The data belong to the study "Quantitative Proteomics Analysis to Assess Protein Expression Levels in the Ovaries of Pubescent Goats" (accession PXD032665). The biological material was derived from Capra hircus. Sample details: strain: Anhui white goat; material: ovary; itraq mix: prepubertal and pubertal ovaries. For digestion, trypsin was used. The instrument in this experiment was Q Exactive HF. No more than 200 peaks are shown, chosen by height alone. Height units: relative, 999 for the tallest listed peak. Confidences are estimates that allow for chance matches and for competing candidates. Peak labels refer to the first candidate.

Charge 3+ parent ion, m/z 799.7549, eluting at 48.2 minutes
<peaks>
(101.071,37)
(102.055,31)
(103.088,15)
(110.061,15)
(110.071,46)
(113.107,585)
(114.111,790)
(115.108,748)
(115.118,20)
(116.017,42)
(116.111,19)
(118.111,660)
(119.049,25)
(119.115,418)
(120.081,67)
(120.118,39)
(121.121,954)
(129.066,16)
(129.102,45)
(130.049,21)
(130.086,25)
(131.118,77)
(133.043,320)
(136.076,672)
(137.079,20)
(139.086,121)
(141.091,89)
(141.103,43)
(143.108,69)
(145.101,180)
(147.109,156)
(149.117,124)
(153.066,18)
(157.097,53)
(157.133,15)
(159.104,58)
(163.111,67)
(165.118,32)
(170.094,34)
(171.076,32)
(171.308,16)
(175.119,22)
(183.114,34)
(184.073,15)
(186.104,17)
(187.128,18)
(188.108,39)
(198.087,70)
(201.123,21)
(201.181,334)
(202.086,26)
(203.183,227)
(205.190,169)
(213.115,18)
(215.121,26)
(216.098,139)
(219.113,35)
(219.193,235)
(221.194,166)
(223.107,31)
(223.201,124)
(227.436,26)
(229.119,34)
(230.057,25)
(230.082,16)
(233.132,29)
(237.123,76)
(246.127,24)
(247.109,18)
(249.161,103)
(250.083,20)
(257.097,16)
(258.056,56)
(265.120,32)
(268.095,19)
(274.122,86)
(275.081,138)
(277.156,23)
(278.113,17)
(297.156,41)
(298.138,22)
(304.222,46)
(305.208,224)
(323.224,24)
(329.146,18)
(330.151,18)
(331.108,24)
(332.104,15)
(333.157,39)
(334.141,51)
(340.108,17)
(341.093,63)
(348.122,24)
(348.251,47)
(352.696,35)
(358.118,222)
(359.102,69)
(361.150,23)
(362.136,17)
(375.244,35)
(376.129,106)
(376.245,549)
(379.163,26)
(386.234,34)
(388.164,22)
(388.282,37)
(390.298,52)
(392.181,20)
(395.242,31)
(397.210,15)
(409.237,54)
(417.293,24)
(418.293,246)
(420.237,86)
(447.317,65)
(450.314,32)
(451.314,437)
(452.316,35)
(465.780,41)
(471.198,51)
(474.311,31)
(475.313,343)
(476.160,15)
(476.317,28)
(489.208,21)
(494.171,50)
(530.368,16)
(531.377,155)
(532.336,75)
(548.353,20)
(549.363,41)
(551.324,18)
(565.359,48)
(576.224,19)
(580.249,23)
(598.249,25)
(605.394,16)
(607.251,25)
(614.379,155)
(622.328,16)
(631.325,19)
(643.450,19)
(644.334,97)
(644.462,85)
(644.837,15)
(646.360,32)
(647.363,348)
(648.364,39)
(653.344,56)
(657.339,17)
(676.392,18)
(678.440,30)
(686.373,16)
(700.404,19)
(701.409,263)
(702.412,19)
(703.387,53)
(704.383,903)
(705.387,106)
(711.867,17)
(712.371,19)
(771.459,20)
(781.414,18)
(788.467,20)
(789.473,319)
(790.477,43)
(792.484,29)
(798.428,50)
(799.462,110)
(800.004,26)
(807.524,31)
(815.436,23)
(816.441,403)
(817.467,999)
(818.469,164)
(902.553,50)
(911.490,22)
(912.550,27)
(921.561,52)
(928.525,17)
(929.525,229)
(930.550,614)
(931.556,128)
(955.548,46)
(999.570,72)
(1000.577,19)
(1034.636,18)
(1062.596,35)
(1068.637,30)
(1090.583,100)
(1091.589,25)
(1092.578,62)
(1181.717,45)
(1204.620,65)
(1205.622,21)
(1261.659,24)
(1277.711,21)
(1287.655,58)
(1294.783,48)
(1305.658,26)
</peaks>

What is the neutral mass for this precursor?
The calculation (m/z − 1.00728) × 3 returns 2396.243 Da.

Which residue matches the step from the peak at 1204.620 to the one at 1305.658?
Observed difference: 101.038. Matching residue: threonine (T). Residue mass: 101.048.

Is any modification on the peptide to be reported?
Yes. To report: an iTRAQ 8-plex tag on the N-terminus, carbamidomethylation on C8 and an iTRAQ 8-plex tag on K16.

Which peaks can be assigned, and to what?
451.314 = y1 | 614.379 = y2 | 701.409 = y3 | 816.441 = y4 | 929.525 = y5 | 1092.578 = y6 | 376.245 = b1 | 475.313 = b2 | 532.336 = b3 | 647.363 = b4 | 704.383 = b5 | 817.467 = b6 | 930.550 = b7 | 1090.583 = b8 | 1204.620 = b9 | 1305.658 = b10 | 798.428 = y4-H2O | 686.373 = b5-H2O | 912.550 = b7-H2O | 1287.655 = b10-H2O | 348.251 = a1 | 447.317 = a2 | 676.392 = a5 | 789.473 = a6 | 902.553 = a7 | 129.102 = int VG-CO | 157.097 = int VG | 198.087 = int NT-H2O | 201.123 = int ID-CO | 216.098 = int NT | 229.119 = int ID | 246.127 = int LC(cam)-CO | 274.122 = int LC(cam) | 275.081 = int C(cam)N | 358.118 = int C(cam)NT-H2O | 376.129 = int C(cam)NT | 388.164 = int LC(cam)N | 392.181 = int YID | 489.208 = int LC(cam)NT | 133.043 = C(cam) immonium | 136.076 = Y immonium | 113.107 = tag reporter | 114.111 = tag reporter | 115.108 = tag reporter | 115.118 = tag reporter | 116.111 = tag reporter | 118.111 = tag reporter | 119.115 = tag reporter | 120.118 = tag reporter | 121.121 = tag reporter | 137.079 = Y immonium M+1 | 452.316 = y1 M+1 | 476.317 = b2 M+1 | 648.364 = b4 M+1 | 702.412 = y3 M+1 | 705.387 = b5 M+1 | 790.477 = a6 M+1 | 818.469 = b6 M+1 | 931.556 = b7 M+1 | 1091.589 = b8 M+1 | 1205.622 = b9 M+1

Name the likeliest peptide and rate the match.
  (itraq8)-AVGDGILC(cam)NTYIDSYK(itraq8), probability 99%

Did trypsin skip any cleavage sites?
There are none.